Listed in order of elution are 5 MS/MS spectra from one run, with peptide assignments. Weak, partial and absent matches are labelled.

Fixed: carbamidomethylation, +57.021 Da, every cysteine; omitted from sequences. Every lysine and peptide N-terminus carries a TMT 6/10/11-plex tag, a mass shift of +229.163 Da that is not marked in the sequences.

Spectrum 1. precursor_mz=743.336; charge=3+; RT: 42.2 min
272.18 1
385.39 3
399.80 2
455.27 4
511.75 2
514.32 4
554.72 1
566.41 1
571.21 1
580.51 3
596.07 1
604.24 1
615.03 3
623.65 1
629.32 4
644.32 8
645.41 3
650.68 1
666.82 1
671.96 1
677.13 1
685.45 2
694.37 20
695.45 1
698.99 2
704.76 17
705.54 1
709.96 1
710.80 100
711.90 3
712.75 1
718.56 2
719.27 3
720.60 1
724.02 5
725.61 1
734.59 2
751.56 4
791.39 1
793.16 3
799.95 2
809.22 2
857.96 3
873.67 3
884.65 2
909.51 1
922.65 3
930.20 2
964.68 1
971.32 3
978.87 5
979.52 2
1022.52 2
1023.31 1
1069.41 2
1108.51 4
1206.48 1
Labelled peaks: 385.39 = y3 +IPR; 514.32 = y4 +E; 629.32 = y5 +D; 793.16 = y13++; 644.32 = b5; 511.75 = b8++ +HQI; 857.96 = b14++; 922.65 = b15++ +E; 971.32 = y9-H3PO4; 1108.51 = y10-H3PO4; 751.56 = b13-H3PO4++; 809.22 = b14-H3PO4++; 873.67 = b15-H3PO4++; 710.80 = precursor-H3PO4+++; 645.41 = b5 isotope
First choice: QGGGDHQIHSAS[+79.9663]DDEIPR (medium) or QGGGDHQIHS[+79.9663]ASDDEIPR (very low)
The peaks do not settle the modification site.
Precursor neutral mass: 2226.986 Da

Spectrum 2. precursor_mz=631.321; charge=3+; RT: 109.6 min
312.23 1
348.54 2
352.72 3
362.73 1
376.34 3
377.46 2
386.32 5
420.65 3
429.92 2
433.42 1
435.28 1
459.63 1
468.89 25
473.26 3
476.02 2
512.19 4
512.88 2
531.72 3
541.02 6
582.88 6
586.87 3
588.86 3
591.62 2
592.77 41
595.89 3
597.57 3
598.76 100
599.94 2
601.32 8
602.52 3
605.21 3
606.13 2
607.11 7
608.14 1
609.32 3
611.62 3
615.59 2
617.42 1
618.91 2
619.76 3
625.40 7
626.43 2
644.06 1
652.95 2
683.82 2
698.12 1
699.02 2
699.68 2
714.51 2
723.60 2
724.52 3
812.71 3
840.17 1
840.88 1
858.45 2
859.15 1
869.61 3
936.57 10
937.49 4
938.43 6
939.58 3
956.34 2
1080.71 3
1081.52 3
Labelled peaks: 724.52 = y6; 936.57 = y8 +PD; 468.89 = y8++; 1080.71 = y10 +GS; 541.02 = y10++; 597.57 = y11++ +L; 869.61 = b6; 473.26 = b3-H3PO4; 601.32 = b4-H3PO4; 714.51 = b5-H3PO4; 858.45 = b7-H3PO4; 938.43 = b7-H2O; 429.92 = b7-H3PO4++; 598.76 = precursor-H3PO4+++; 602.52 = b4-H3PO4 isotope; 937.49 = y8 isotope; 939.58 = b7-H2O isotope
First choice: SS[+79.9663]SQLGSPDVSHLIR (low) or S[+79.9663]SSQLGSPDVSHLIR (very low) or SSS[+79.9663]QLGSPDVSHLIR (very low)
The peaks do not settle the modification site.
Precursor neutral mass: 1890.941 Da

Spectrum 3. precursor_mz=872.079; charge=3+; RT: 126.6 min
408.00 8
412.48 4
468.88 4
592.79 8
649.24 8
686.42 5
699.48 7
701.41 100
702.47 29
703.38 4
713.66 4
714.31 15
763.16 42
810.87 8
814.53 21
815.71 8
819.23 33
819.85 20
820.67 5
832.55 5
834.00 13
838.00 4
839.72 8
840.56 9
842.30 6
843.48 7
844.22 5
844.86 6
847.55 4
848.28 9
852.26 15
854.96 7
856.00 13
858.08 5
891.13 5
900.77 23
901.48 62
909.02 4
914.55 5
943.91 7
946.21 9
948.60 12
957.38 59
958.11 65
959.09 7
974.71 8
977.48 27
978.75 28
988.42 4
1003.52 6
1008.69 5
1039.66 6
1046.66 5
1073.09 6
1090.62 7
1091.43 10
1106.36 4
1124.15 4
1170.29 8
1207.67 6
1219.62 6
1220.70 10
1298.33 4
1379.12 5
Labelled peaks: 701.41 = y6; 814.53 = y7 +I; 408.00 = y7++; 977.48 = y8 +Y; 1090.62 = y9 +I; 1219.62 = y10 +E; 843.48 = y14++; 763.16 = b12++; 819.23 = b13++ +I; 900.77 = b14++ +Y; 1170.29 = b19++; 1220.70 = b20++ +T; 838.00 = y15-H3PO4++; 592.79 = b10-H3PO4++; 649.24 = b11-H3PO4++; 714.31 = b12-H3PO4++; 852.26 = b14-H3PO4++; 948.60 = b15-H2O++; 957.38 = b15++ or b16-H3PO4++; 702.47 = y6 isotope; 815.71 = y7 isotope
First choice: HSSATESADS[+79.9663]IEIYIPEAQTR (medium) or HSSATES[+79.9663]ADSIEIYIPEAQTR (very low) or HSSAT[+79.9663]ESADSIEIYIPEAQTR (very low)
The peaks do not settle the modification site.
Precursor neutral mass: 2613.215 Da

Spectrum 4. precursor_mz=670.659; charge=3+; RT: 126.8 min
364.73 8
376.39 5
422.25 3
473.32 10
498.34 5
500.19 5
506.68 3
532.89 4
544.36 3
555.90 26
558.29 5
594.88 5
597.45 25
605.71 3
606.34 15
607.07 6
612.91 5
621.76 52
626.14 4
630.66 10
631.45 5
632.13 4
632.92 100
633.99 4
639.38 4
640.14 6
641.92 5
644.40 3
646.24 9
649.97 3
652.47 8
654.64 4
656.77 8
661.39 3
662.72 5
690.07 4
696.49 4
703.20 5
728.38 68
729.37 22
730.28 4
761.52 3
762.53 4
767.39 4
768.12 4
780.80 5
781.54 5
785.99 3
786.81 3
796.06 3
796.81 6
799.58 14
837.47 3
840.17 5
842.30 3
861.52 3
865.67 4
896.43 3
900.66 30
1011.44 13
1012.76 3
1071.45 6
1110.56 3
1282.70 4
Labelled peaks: 728.38 = y6; 799.58 = y7 +A; 900.66 = y8 +T; 498.34 = b2 +ST[+79.9663]; 696.49 = b4 +PT; 767.39 = b5 +A; 896.43 = b6 +E; 1011.44 = b7 +D; 1110.56 = b8 +V; 555.90 = b8++; 606.34 = b9++ +T; 1282.70 = b10 +A; 781.54 = y7-H2O; 597.45 = b9-H2O++; 632.92 = b10-H2O++; 729.37 = y6 isotope
First choice: ST[+79.9663]PTAEDVTAPLVDER (medium) or S[+79.9663]TPTAEDVTAPLVDER (very low) or STPT[+79.9663]AEDVTAPLVDER (very low)
The peaks do not settle the modification site.
Precursor neutral mass: 2008.955 Da

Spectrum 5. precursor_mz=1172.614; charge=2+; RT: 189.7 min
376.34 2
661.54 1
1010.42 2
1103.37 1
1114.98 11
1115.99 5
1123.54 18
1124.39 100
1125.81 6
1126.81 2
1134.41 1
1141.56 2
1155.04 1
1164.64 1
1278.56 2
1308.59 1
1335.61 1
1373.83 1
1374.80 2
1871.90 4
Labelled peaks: 376.34 = y1 +K; 661.54 = y4 +GLD; 1010.42 = y7 +HVL; 1123.54 = precursor-H3PO4++
First choice: S[+79.9663]LSTSGESLYHVLGLDK (very low) or SLS[+79.9663]TSGESLYHVLGLDK (very low) or SLSTS[+79.9663]GESLYHVLGLDK (very low) or SLST[+79.9663]SGESLYHVLGLDK (very low)
The peaks do not settle the modification site.
Precursor neutral mass: 2343.213 Da

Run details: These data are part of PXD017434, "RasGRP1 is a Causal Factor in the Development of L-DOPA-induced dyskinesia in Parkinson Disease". Organism of origin: Mus musculus. Recorded for this sample: material: striatum; treatment: L-DOPA; extract: phosphopeptide enrichment (Fe-NTA). Enzyme used for proteolysis: trypsin. Run on Orbitrap Fusion, fragmented with CID. MS2 resolution: low (0.5 m/z tolerance).